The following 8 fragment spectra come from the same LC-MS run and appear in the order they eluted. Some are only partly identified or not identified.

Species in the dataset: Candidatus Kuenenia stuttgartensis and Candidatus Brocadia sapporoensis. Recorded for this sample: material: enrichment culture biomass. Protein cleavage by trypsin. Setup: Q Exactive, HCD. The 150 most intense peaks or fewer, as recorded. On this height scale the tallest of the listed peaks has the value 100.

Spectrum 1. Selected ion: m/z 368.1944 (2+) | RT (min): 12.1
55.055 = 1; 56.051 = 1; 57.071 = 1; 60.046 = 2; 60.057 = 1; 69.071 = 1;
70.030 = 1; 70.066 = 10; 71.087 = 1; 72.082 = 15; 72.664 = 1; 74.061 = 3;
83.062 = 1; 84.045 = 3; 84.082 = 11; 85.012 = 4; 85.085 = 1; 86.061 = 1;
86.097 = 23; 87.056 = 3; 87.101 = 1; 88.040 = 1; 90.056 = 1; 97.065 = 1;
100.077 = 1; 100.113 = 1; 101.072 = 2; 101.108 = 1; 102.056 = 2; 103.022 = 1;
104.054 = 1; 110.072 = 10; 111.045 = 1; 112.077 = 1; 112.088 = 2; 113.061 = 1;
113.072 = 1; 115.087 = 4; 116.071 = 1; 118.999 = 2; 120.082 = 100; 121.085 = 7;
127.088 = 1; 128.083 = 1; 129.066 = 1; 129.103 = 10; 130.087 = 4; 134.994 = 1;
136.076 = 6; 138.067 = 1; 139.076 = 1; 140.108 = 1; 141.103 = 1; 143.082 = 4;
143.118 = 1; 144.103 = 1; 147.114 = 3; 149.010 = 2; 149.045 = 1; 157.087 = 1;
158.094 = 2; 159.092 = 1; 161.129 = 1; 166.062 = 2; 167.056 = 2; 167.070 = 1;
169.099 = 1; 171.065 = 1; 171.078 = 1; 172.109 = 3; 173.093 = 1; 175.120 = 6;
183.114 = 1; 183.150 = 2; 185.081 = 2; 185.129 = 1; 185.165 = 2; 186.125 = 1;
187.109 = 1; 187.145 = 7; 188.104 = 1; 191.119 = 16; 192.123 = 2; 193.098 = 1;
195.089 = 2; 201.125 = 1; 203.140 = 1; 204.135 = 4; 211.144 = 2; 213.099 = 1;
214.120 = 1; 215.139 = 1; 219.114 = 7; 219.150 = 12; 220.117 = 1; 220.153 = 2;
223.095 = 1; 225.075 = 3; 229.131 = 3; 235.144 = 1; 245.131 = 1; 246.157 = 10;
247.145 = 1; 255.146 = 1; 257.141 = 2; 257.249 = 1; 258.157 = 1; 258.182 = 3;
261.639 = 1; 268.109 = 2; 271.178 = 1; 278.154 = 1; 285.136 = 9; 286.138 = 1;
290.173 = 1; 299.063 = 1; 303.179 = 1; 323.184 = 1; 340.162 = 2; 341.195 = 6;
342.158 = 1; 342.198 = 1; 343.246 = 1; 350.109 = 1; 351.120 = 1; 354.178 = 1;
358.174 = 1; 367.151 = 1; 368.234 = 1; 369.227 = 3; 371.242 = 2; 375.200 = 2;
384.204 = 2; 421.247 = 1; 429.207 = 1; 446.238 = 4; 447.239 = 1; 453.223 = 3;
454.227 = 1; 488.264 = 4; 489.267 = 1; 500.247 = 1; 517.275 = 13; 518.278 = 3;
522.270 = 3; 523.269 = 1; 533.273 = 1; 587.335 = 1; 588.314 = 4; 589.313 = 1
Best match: FAAAEGR(me)
Est. probability: 0.30
Also possible: FAAAE(me)GR (prob. 0.15)
Peak annotations (best match): 120.08 -> Imm-F, 191.12 -> a2, 517.28 -> y5, 246.16 -> y2, 219.11 -> b2, 121.09 -> Imm-F M+1, 115.09 -> internal AA-CO, 588.31 -> y6, 143.08 -> internal AA, 446.24 -> y4, 518.28 -> y5 M+1, 229.13 -> y2-NH3, 172.11 -> y1-NH3, 84.05 -> Imm-E-H2O, 375.20 -> y3, 102.06 -> Imm-E, 192.12 -> a2 M+1, 589.31 -> y6 M+1, 358.17 -> y3-NH3, 447.24 -> y4 M+1, 220.12 -> b2 M+1, 500.25 -> y5-NH3, 214.12 -> internal AAA, 429.21 -> y4-NH3

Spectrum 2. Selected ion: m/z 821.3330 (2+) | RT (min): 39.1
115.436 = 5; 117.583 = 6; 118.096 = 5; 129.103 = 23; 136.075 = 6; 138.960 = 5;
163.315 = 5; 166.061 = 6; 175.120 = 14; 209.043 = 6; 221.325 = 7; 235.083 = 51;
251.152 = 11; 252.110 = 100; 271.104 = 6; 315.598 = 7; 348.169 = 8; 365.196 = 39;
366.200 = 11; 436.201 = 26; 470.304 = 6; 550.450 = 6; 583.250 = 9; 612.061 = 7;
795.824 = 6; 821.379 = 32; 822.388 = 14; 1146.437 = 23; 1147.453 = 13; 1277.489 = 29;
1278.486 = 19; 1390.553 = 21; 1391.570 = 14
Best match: NHLMSQYCNDCGTR
Est. probability: 0.90
Matched intensity: 66%; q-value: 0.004; Species: Kuenenia stuttgartiensis
Peak annotations: 252.11 -> b2, 235.08 -> b2-NH3, 365.20 -> b3, 1277.49 -> y11, 436.20 -> y4, 1146.44 -> y10, 1390.55 -> y12, 1278.49 -> y11 M+1, 175.12 -> y1, 366.20 -> b3 M+1, 251.15 -> internal HL, 348.17 -> b3-NH3, 136.08 -> Imm-Y

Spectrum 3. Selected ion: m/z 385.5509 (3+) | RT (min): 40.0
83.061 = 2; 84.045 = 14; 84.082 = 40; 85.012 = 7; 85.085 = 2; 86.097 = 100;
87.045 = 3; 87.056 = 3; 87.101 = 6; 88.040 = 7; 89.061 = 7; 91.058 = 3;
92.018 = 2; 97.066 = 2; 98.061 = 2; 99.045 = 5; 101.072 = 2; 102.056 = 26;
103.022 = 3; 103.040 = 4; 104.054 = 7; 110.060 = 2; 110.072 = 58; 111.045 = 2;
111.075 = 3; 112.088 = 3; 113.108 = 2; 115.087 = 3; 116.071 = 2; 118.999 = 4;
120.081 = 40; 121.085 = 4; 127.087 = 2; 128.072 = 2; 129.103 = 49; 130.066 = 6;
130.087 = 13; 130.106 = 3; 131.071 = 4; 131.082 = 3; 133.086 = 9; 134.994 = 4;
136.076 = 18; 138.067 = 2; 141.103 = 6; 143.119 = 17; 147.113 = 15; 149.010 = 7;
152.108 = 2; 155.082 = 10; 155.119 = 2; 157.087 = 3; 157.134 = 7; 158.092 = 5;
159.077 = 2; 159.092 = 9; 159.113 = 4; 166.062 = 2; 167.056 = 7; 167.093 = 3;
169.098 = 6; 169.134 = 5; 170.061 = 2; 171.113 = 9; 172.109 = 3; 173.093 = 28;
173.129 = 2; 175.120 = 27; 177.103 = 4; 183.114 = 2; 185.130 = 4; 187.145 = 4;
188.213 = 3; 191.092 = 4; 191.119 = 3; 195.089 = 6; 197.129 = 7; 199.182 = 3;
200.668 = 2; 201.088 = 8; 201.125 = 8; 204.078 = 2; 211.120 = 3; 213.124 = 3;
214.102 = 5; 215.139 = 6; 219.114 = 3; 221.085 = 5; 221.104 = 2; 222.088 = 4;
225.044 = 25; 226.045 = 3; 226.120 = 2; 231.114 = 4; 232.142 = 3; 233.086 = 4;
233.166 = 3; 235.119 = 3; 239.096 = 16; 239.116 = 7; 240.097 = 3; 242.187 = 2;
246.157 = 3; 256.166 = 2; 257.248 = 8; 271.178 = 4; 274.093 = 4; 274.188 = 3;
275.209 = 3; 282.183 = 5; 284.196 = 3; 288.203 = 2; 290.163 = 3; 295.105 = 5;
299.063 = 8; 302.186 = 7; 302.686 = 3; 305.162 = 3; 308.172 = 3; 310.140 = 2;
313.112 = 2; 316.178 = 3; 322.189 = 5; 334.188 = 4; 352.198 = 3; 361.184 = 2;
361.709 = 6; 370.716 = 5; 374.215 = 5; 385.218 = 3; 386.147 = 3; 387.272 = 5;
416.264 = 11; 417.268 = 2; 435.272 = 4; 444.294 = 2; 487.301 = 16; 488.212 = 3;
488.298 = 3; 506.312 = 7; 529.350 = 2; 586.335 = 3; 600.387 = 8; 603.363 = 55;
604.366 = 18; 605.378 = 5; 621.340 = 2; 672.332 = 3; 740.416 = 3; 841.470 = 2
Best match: AELTHPAIFR
Est. probability: 0.99
Matched intensity: 41%; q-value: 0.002; Species: Kuenenia stuttgartiensis; Specificity: one end was not made by the enzyme
Peak annotations: 86.10 -> Imm-L/I, 110.07 -> Imm-H, 603.36 -> y5, 120.08 -> Imm-F, 173.09 -> a2, 175.12 -> y1, 102.06 -> Imm-E, 604.37 -> y5 M+1, 84.05 -> Imm-E-H2O, 201.09 -> b2, 302.19 -> y5 2+, 506.31 -> y4, 87.10 -> Imm-L/I M+1, 158.09 -> y1-NH3, 322.19 -> y2, 282.18 -> internal PAI, 370.72 -> y6 2+, 334.19 -> internal LTH-H2O, 121.09 -> Imm-F M+1, 435.27 -> y3, 488.30 -> y4-H2O, 111.08 -> Imm-H M+1, 740.42 -> y6, 112.09 -> Imm-R-NH3, 305.16 -> y2-NH3, 586.34 -> y5-NH3, 302.69 -> y5 2+ M+1, 352.20 -> internal LTH, 841.47 -> y7

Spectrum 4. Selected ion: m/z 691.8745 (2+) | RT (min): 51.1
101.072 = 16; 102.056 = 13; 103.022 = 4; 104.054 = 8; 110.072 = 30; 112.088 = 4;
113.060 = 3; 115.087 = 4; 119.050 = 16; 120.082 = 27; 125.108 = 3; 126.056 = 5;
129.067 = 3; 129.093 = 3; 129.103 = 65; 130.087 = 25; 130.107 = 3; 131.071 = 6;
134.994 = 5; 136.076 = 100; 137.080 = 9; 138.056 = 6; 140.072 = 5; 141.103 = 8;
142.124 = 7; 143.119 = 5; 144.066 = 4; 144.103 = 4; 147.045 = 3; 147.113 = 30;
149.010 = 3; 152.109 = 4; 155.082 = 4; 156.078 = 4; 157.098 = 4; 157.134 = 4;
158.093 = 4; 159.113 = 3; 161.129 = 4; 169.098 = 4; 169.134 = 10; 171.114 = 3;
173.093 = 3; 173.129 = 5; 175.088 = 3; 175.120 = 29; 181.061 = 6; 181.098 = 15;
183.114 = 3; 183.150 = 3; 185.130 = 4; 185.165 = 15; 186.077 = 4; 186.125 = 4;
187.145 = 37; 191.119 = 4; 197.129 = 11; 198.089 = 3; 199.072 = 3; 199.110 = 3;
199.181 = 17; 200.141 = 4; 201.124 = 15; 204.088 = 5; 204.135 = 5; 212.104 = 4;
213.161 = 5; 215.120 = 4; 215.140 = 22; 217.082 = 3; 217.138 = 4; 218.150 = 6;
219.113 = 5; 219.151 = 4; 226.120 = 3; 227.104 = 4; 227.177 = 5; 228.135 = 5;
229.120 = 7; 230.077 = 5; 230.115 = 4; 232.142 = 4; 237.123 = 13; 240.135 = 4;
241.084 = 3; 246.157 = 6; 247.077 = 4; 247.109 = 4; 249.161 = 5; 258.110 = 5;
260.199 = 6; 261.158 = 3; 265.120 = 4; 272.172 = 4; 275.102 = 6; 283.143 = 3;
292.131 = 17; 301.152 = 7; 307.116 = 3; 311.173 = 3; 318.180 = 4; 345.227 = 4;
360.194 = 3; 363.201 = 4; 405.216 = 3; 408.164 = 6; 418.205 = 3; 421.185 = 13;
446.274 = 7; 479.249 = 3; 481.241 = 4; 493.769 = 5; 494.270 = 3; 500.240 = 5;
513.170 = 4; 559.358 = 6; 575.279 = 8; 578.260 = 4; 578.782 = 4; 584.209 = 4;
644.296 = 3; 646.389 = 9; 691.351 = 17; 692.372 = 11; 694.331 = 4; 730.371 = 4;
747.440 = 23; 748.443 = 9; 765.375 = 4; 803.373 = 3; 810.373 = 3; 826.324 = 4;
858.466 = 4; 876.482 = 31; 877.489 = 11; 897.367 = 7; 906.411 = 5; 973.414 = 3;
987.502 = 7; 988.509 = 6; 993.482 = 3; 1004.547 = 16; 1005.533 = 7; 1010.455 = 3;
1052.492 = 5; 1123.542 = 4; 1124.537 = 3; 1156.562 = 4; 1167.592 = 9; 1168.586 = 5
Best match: LTYQETSLTVAR via the M+1 peak
Est. probability: 0.99
Matched intensity: 32%; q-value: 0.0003
Peak annotations: 136.08 -> Imm-Y, 187.15 -> a2, 876.48 -> y8, 175.12 -> y1, 747.44 -> y7, 215.14 -> b2, 1004.55 -> y9, 101.07 -> Imm-Q, 102.06 -> Imm-E, 197.13 -> b2-H2O, 877.49 -> y8 M+1, 646.39 -> y6, 748.44 -> y7 M+1, 137.08 -> Imm-Y M+1, 446.27 -> y4, 559.36 -> y5, 246.16 -> y2, 493.77 -> y9-H2O 2+, 158.09 -> y1-NH3, 112.09 -> Imm-R-NH3, 858.47 -> y8-H2O, 345.23 -> y3, 360.19 -> b3-H2O, 494.27 -> y9-H2O 2+ M+1

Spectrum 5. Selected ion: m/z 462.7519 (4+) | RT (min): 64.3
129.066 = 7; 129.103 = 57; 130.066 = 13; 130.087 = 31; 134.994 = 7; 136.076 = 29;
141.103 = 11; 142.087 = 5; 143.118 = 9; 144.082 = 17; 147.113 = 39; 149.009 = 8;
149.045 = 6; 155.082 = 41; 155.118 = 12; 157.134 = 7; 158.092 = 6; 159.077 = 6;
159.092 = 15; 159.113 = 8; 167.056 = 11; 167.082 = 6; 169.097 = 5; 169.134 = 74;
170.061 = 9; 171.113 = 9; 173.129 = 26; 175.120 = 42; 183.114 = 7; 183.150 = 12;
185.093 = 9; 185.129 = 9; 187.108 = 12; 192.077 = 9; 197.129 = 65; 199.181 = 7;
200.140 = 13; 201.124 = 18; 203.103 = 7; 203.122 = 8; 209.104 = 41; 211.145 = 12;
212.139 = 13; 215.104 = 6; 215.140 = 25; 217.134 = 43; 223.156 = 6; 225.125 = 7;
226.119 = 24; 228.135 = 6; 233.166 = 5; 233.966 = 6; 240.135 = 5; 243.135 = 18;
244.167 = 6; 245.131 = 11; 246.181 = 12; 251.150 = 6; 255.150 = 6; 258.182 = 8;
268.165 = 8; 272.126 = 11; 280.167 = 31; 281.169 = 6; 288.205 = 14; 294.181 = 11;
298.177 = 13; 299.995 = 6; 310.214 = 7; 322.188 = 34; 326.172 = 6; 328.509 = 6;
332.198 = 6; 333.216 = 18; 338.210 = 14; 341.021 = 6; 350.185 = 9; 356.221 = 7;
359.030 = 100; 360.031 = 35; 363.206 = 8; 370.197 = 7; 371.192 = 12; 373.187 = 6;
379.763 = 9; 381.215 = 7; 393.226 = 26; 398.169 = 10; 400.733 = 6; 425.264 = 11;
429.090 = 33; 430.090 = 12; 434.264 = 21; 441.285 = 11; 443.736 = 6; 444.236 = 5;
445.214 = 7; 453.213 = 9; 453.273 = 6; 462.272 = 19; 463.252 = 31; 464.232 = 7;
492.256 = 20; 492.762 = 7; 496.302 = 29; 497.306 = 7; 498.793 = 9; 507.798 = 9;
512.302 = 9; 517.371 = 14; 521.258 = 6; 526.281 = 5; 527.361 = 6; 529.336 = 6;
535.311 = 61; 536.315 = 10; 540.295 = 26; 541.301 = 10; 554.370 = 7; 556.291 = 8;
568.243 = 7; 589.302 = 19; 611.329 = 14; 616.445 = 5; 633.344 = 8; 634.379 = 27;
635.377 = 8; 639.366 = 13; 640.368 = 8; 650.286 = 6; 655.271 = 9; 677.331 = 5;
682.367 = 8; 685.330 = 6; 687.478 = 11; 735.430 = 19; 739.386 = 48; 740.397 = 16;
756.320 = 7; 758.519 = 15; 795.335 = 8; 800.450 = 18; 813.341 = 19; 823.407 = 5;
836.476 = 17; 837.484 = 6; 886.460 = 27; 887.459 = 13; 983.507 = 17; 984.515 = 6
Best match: AHIAFVPGAPFGADAHIR via the M+1 peak
Est. probability: 0.99
Matched intensity: 23%; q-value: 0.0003
Peak annotations: 739.39 -> y7, 175.12 -> y1, 209.10 -> b2, 322.19 -> b3, 496.30 -> y4, 886.46 -> y8, 540.30 -> b5, 393.23 -> b4, 226.12 -> internal PGA, 492.26 -> y9 2+, 983.51 -> y9, 288.21 -> y2, 611.33 -> y5, 639.37 -> b6, 887.46 -> y8 M+1, 371.19 -> y11 3+, 425.26 -> y3, 541.30 -> b5 M+1, 512.30 -> a5, 556.29 -> y11 2+, 682.37 -> y6, 640.37 -> b6 M+1, 370.20 -> y7 2+, 492.76 -> y9 2+ M+1, 497.31 -> y4 M+1, 332.20 -> internal IAF, 158.09 -> y1-NH3, 984.52 -> y9 M+1, 443.74 -> y8 2+, 373.19 -> internal GAPF, 328.51 -> y9 3+, 444.24 -> y8 2+ M+1

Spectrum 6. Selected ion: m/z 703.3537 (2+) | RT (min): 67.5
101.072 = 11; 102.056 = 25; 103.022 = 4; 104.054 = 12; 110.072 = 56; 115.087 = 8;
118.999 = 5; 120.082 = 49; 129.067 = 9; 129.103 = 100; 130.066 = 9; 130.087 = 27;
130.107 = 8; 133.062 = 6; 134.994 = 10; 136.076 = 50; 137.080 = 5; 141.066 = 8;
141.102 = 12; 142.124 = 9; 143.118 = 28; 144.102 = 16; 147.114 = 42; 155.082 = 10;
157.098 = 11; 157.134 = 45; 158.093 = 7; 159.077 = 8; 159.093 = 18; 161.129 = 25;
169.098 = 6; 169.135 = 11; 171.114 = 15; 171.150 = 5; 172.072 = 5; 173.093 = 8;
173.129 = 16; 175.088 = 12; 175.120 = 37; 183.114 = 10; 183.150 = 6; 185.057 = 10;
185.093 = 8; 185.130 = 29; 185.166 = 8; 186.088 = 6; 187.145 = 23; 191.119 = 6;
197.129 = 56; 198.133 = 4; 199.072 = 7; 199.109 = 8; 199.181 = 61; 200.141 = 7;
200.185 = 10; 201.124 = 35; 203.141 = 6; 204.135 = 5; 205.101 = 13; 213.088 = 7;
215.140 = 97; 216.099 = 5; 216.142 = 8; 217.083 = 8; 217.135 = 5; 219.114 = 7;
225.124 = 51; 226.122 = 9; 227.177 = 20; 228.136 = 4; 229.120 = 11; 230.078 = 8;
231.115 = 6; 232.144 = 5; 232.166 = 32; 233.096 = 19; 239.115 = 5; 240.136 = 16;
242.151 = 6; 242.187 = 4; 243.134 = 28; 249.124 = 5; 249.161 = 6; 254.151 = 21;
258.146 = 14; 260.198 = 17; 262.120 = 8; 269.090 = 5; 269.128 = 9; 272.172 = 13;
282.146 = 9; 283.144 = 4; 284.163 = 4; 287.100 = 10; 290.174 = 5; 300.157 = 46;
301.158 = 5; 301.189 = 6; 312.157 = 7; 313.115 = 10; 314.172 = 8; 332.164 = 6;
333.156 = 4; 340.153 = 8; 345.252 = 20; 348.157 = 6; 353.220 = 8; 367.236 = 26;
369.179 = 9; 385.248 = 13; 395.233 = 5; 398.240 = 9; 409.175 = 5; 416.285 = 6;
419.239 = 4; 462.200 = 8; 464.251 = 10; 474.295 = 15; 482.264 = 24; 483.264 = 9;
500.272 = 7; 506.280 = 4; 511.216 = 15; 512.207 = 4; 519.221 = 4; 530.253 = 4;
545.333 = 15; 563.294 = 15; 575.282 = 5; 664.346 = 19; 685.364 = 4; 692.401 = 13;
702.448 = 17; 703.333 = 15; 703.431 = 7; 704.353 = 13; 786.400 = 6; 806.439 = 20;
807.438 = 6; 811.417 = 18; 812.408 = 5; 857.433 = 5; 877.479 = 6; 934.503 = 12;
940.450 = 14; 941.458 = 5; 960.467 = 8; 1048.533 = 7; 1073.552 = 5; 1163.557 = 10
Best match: no confident match

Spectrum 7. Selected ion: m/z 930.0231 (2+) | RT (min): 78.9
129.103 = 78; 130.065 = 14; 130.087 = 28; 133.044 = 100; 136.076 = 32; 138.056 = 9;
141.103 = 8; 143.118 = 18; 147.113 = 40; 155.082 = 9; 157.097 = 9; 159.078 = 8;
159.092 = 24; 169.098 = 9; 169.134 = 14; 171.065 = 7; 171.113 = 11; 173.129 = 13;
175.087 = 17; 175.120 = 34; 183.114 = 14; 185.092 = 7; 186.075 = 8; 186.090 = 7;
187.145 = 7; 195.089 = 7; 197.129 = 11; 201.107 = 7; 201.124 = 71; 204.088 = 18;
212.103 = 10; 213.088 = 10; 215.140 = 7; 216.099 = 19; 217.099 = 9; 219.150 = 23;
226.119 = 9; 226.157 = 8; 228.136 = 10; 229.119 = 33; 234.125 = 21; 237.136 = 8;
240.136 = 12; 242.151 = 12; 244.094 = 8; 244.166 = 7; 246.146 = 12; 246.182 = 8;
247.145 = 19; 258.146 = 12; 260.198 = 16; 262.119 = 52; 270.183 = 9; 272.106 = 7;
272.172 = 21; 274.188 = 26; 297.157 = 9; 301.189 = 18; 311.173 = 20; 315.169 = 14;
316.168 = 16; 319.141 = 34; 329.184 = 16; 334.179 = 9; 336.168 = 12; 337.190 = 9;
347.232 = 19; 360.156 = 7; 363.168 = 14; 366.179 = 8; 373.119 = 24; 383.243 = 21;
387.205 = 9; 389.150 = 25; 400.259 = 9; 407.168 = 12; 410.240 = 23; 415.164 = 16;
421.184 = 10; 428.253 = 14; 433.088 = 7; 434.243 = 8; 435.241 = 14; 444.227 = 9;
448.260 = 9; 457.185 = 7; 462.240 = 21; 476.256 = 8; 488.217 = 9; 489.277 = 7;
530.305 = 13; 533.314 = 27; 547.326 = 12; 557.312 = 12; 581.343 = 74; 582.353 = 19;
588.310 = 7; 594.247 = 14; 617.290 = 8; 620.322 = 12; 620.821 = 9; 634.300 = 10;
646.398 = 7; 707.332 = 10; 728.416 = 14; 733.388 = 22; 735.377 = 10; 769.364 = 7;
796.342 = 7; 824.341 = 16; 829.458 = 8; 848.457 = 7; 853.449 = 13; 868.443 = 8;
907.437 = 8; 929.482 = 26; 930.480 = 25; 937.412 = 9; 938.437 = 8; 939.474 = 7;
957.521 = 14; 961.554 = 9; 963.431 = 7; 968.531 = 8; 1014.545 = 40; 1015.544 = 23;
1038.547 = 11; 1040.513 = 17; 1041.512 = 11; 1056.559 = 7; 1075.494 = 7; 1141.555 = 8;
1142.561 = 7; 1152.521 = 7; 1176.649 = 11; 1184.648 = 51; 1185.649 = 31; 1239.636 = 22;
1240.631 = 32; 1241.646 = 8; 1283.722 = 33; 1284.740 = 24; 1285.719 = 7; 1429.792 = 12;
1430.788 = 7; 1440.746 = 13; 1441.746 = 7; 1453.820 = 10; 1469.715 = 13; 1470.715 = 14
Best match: VFSAGIVGLGGATFPTHVK via the M+1 peak
Est. probability: 0.99
Matched intensity: 30%; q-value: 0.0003; Species: Kuenenia stuttgartiensis
Peak annotations: 129.10 -> y1-H2O, 581.34 -> y5, 1184.65 -> y12, 1014.55 -> y10, 147.11 -> y1, 1283.72 -> y13, 1185.65 -> y12 M+1, 130.09 -> y1-NH3, 1015.54 -> y10 M+1, 219.15 -> a2, 462.24 -> b5, 383.24 -> y3, 247.15 -> b2, 216.10 -> internal SAG, 316.17 -> b3-H2O, 329.18 -> internal SAGI, 957.52 -> y9, 435.24 -> internal PTHV, 363.17 -> internal FSAG, 728.42 -> y6, 557.31 -> b6-H2O, 336.17 -> internal PTH, 242.15 -> internal AGI, 1453.82 -> y15, 228.14 -> internal GLG, 444.23 -> b5-H2O, 270.18 -> internal GIV, 387.21 -> b4-H2O, 334.18 -> b3, 829.46 -> y7, 434.24 -> a5, 246.18 -> y2, 186.09 -> internal GGA

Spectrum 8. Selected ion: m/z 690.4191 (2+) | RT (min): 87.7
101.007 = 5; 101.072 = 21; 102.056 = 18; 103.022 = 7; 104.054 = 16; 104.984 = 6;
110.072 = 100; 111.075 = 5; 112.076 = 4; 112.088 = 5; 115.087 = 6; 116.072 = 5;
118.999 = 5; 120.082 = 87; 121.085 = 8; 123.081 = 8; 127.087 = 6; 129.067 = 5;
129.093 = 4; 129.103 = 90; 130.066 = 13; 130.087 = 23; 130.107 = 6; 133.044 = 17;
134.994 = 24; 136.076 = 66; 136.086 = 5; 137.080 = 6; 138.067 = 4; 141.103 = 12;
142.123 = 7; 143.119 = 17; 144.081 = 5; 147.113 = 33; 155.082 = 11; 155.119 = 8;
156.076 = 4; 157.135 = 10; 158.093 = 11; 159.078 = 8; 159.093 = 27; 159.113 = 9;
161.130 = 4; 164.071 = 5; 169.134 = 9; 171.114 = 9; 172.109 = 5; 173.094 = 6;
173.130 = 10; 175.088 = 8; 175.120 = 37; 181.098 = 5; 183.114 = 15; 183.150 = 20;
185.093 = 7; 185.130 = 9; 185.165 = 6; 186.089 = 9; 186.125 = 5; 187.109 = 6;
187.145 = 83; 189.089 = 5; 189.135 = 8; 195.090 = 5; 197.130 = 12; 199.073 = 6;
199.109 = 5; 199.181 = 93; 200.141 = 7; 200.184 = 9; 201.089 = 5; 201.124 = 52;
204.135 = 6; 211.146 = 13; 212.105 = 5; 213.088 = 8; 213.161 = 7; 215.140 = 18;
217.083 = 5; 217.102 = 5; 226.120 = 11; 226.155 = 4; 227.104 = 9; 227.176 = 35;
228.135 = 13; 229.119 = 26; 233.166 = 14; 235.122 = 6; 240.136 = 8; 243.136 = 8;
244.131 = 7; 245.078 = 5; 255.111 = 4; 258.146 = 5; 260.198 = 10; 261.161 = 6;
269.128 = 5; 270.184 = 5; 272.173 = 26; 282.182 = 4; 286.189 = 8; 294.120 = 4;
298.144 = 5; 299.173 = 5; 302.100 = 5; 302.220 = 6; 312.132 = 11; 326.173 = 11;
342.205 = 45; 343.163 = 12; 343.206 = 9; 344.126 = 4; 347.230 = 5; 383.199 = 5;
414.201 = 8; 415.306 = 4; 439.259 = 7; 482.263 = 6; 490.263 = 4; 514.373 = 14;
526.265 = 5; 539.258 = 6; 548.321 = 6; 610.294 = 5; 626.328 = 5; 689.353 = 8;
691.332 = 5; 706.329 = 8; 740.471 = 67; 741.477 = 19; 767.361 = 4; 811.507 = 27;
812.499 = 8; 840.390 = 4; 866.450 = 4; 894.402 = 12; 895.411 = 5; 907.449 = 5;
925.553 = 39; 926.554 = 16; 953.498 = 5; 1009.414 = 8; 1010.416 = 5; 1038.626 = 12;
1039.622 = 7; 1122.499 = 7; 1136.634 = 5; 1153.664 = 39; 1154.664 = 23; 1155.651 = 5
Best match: LIDLNAPEVIIR(me)
Est. probability: 0.40
Also possible: LIDLNAPE(me)VIIR (prob. 0.15)
Peak annotations (best match): 199.18 -> a2, 740.47 -> y6, 342.21 -> b3, 1153.66 -> y10, 925.55 -> y8, 227.18 -> b2, 811.51 -> y7, 1154.66 -> y10 M+1, 741.48 -> y6 M+1, 102.06 -> Imm-E, 926.55 -> y8 M+1, 514.37 -> y4, 343.16 -> internal DLN, 1038.63 -> y9, 326.17 -> internal PEV, 200.18 -> a2 M+1, 343.21 -> b3 M+1, 414.20 -> internal DLNA, 189.14 -> y1, 1039.62 -> y9 M+1, 439.26 -> internal PEVI, 302.22 -> y2, 299.17 -> internal LNA, 1136.63 -> y10-NH3, 172.11 -> y1-NH3, 415.31 -> y3